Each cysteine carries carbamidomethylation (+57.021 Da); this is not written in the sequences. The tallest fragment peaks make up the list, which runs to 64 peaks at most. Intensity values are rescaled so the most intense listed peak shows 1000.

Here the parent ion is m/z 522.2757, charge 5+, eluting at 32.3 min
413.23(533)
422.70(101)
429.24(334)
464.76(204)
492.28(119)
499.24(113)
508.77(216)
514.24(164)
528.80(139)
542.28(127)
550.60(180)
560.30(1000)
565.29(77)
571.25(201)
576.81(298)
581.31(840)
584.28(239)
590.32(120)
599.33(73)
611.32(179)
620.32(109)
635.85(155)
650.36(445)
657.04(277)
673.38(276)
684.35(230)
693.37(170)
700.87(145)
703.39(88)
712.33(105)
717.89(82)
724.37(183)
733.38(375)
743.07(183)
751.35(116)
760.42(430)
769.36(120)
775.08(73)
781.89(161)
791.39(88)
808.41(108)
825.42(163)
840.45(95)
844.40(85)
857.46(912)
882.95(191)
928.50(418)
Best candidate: AVDPFSKKDWYDVKAPSIFTHR
Posterior probability: 90%
Also possible: none in contention
Modified residues: none
Calculated mass: 2606.3282 Da
Precursor error: +5.3 ppm
Explained intensity: 43%
Backbone bonds with an ion: 9 of 21
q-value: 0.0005
Source protein: Small ribosomal subunit protein eS1z (RPS3AA, Q9CAV0)
Taxon: Arabidopsis thaliana
Neutral mass: 2606.342 Da
Order not shown by the fragments: A1-F5, S6-Y11, D12-V13, T20-R22
Identified fragments: 413.23 is y3, 429.24 is y7²⁺, 464.76 is y8²⁺, 528.80 is y9²⁺, 542.28 is y4-H2O, 560.30 is y4, 635.85 is y11²⁺, 673.38 is y5, 693.37 is y17³⁺, 760.42 is y6, 840.45 is y7-NH3, 857.46 is y7, 928.50 is y8

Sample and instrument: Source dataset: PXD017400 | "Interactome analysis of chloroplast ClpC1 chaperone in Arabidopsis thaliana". The sample material stems from Arabidopsis thaliana. The protease here was trypsin. The instrument was Q Exactive.